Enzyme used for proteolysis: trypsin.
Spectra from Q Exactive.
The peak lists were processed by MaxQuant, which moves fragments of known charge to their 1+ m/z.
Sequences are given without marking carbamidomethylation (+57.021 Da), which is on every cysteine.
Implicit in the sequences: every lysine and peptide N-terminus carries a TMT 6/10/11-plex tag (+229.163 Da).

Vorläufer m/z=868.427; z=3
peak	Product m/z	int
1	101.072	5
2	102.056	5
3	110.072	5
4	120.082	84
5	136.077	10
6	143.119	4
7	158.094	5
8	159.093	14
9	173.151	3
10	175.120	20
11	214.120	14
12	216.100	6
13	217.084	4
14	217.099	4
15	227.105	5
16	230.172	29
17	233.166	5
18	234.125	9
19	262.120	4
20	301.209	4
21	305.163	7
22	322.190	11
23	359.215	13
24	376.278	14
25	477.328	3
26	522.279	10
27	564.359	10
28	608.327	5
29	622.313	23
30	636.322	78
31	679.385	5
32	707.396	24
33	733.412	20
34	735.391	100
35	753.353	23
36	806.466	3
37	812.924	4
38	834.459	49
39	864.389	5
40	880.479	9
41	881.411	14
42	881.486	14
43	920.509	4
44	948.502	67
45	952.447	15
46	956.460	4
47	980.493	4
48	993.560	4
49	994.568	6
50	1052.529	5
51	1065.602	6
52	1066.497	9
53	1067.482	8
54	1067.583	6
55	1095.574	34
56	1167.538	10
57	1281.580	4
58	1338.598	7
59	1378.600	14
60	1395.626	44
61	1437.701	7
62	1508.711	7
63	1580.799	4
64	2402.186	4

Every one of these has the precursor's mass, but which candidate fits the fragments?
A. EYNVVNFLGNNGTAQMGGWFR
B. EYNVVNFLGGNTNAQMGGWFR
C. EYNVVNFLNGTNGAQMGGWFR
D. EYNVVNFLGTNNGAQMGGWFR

Answer B: EYNVVNFLGGNTNAQMGGWFR. Totals of matched b and y ions: 16 for A, 19 for B, 16 for C and 16 for D.

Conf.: confident, 99%
Annotation: 101.072 is immonium Q; 102.056 is immonium E; 120.082 is immonium F; 136.077 is immonium Y; 158.094 is y1-NH3; 159.093 is immonium W; 175.120 is y1; 214.120 is int(NV); 216.100 is int(NT); 230.172 is whole tag; 234.125 is int(NF-CO); 262.120 is int(NF); 305.163 is y2-NH3; 322.190 is y2; 359.215 is b1; 522.279 is b2; 608.327 is a3; 622.313 is y5; 636.322 is b3; 707.396 is a4; 735.391 is b4; 753.353 is y6; 806.466 is a5; 834.459 is b5; 864.389 is y7-NH3; 881.411 is y7; 920.509 is a6; 948.502 is b6; 952.447 is y8; 1066.497 is y9; 1067.583 is a7; 1095.574 is b7; 1167.538 is y10; 1281.580 is y11; 1338.598 is y12; 1378.600 is y13-NH3; 1395.626 is y13; 1508.711 is y14